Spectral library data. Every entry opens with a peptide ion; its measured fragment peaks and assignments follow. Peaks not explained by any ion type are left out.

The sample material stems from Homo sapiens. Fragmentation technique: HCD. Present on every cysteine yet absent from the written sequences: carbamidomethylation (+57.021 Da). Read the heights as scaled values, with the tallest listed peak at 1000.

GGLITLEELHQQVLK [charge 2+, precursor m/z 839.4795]
mz[110.072]=47 [imm H]
mz[129.102]=189 [y1-18]
mz[130.086]=154 [y1-17]
mz[147.112]=171 [y1]
mz[187.144]=68 [int. IT-28]
mz[197.129]=76 [int. IT-18]
mz[200.139]=438 [a3]
mz[215.139]=112 [int. IT]
mz[228.134]=882 [b3]
mz[260.197]=393 [y2]
mz[356.194]=132 [int. QQV]
mz[424.256]=577 [b5-18]
mz[442.266]=182 [b5]
mz[469.310]=113 [y4-18]
mz[487.323]=157 [y4]
mz[537.341]=288 [b6-18]
mz[598.358]=101 [y5-17]
mz[615.381]=185 [y5]
mz[618.853]=98 [y10(2+)]
mz[669.375]=373 [y11(2+)]
mz[752.438]=582 [y6]
mz[830.970]=103 [precursor-17(2+)]
mz[865.522]=343 [y7]
mz[994.568]=433 [y8]
mz[1123.615]=1000 [y9]
mz[1236.695]=546 [y10]
mz[1337.739]=946 [y11]
Conf.: almost certain, 99%

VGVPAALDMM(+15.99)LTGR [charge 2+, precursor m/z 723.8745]
mz[104.053]=34 [imm M]
mz[129.102]=131 [a2]
mz[157.098]=173 [b2]
mz[175.119]=36 [y1]
mz[232.141]=28 [y2]
mz[240.134]=377 [int. PAA]
mz[256.164]=48 [b3]
mz[325.187]=36 [int. GVPA]
mz[325.222]=149 [a4]
mz[333.185]=45 [y3]
mz[353.216]=130 [b4]
mz[446.270]=54 [y4]
mz[468.240]=60 [int. PAALD]
mz[495.288]=33 [b6]
mz[564.293]=193 [y11-64(2+)]
mz[596.294]=1000 [y11(2+)]
mz[645.821]=30 [y12(2+)]
mz[660.344]=107 [y6-64]
mz[775.370]=139 [y7-64]
mz[839.374]=366 [y7]
mz[888.458]=151 [y8-64]
mz[952.455]=278 [y8]
mz[959.489]=164 [y9-64]
mz[1023.498]=374 [y9]
mz[1094.525]=183 [y10]
mz[1127.584]=327 [y11-64]
mz[1191.582]=331 [y11]
Conf.: highly likely, 85%
Could also be: VGVPAALDM(+15.99)MLTGR (less likely, 10%)

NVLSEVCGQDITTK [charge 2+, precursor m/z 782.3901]
mz[101.071]=112 [imm Q]
mz[102.056]=30 [imm E]
mz[129.102]=237 [y1-18]
mz[130.087]=115 [y1-17]
mz[147.113]=233 [y1]
mz[173.129]=36 [int. LS-28]
mz[183.113]=42 [int. LS-18]
mz[186.124]=1000 [a2]
mz[197.130]=37 [int. IT-18]
mz[201.124]=150 [int. LS]
mz[214.119]=894 [b2]
mz[215.139]=32 [int. IT]
mz[217.082]=31 [int. SE]
mz[248.161]=27 [y2]
mz[299.208]=27 [a3]
mz[310.177]=32 [b3-17]
mz[312.156]=65 [int. LSE-18]
mz[327.203]=232 [b3]
mz[330.167]=48 [int. LSE]
mz[349.208]=170 [y3]
mz[414.235]=32 [b4]
mz[429.236]=29 [int. VLSE]
mz[461.145]=43 [int. CGQD]
mz[462.292]=55 [y4]
mz[511.254]=27 [y9(2+)]
mz[525.267]=62 [b5-18]
mz[577.318]=62 [y5]
mz[762.399]=271 [y7]
mz[905.402]=56 [y8-17]
mz[922.429]=542 [y8]
mz[1021.500]=414 [y9]
mz[1132.533]=42 [y10-18]
mz[1150.538]=283 [y10]
mz[1219.562]=47 [y11-18]
mz[1237.574]=748 [y11]
mz[1350.656]=402 [y12]
Conf.: almost certain, 99%

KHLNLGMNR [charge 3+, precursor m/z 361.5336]
mz[110.072]=152 [imm H]
mz[112.087]=16 [imm R-17]
mz[158.092]=46 [y1-17]
mz[161.074]=39 [int. GM-28]
mz[175.119]=244 [y1]
mz[189.069]=30 [int. GM]
mz[200.139]=46 [int. LN-28]
mz[210.604]=14 [y3(2+)]
mz[223.155]=44 [int. HL-28]
mz[228.134]=76 [int. LN]
mz[238.634]=107 [b4-17(2+)]
mz[246.090]=12 [int. MN]
mz[248.151]=14 [b2-18]
mz[249.134]=213 [b2-17]
mz[251.150]=93 [int. HL]
mz[266.160]=80 [b2]
mz[272.135]=266 [y2-17]
mz[289.162]=339 [y2]
mz[294.685]=15 [b5-18(2+)]
mz[295.177]=36 [b5-17(2+)]
mz[365.193]=104 [int. HLN]
mz[379.243]=70 [b3]
mz[403.177]=60 [y3-17]
mz[420.202]=462 [y3]
mz[460.195]=98 [y4-17]
mz[476.262]=258 [b4-17]
mz[477.221]=1000 [y4]
mz[493.288]=62 [b4]
mz[590.307]=125 [y5]
mz[646.362]=26 [b6-17]
mz[687.326]=12 [y6-17]
mz[704.352]=31 [y6]
Conf.: almost certain, 99%

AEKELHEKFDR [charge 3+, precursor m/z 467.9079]
mz[110.071]=296 [imm H]
mz[112.088]=34 [imm R-17]
mz[120.081]=19 [imm F]
mz[158.092]=20 [y1-17]
mz[173.092]=608 [a2]
mz[175.119]=512 [y1]
mz[201.087]=280 [b2]
mz[251.148]=67 [int. LH]
mz[267.108]=66 [int. HE]
mz[283.157]=39 [y4(2+)]
mz[290.145]=48 [y2]
mz[338.674]=181 [y5-18(2+)]
mz[354.687]=51 [b6(2+)]
mz[362.183]=42 [int. ELH-18]
mz[380.192]=60 [int. ELH]
mz[395.202]=36 [int. HEK]
mz[401.217]=46 [y9(3+)]
mz[416.207]=408 [y6(2+)]
mz[437.215]=359 [y3]
mz[444.229]=43 [y10(3+)]
mz[472.750]=335 [y7(2+)]
mz[508.287]=64 [int. KELH]
mz[528.267]=349 [y8-18(2+)]
mz[537.273]=341 [y8(2+)]
mz[565.308]=456 [y4]
mz[592.317]=56 [y9-18(2+)]
mz[592.811]=197 [y9-17(2+)]
mz[601.319]=1000 [y9(2+)]
mz[656.832]=123 [y10-18(2+)]
mz[657.331]=129 [y10-17(2+)]
mz[665.843]=142 [y10(2+)]
mz[666.343]=158 [y10(2+) M+1]
mz[676.337]=103 [y5-18]
mz[694.349]=482 [y5]
mz[708.369]=42 [b6]
mz[831.409]=296 [y6]
mz[944.493]=150 [y7]
mz[1073.536]=50 [y8]
Conf.: almost certain, 99%

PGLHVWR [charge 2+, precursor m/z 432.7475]
mz[110.072]=356 [imm H]
mz[112.088]=18 [imm R-17]
mz[127.087]=147 [a2]
mz[143.119]=56 [int. GL-28]
mz[155.082]=722 [b2]
mz[157.110]=19 [y1-18]
mz[158.093]=51 [y1-17]
mz[159.092]=35 [imm W]
mz[171.114]=18 [int. GL]
mz[175.120]=427 [y1]
mz[209.141]=179 [int. HV-28]
mz[223.157]=44 [int. LH-28]
mz[237.136]=214 [int. HV]
mz[240.171]=34 [a3]
mz[251.151]=135 [int. LH]
mz[258.161]=31 [int. VW-28]
mz[268.167]=106 [b3]
mz[286.157]=55 [int. VW]
mz[299.168]=634 [y4(2+)]
mz[308.173]=201 [int. GLH]
mz[343.189]=11 [y2-18]
mz[344.173]=110 [y2-17]
mz[350.221]=58 [int. LHV]
mz[355.710]=74 [y5(2+)]
mz[361.200]=511 [y2]
mz[377.231]=137 [a4]
mz[384.221]=202 [y6(2+)]
mz[387.214]=25 [b4-18]
mz[405.228]=161 [b4]
mz[407.242]=104 [int. GLHV]
mz[423.216]=30 [int. HVW]
mz[423.742]=67 [precursor-18(2+)]
mz[443.244]=36 [y3-17]
mz[460.269]=942 [y3]
mz[476.300]=61 [a5]
mz[504.297]=79 [b5]
mz[580.302]=92 [y4-17]
mz[597.329]=1000 [y4]
mz[710.413]=281 [y5]
mz[750.413]=44 [y6-17]
mz[767.435]=861 [y6]
Conf.: almost certain, 99%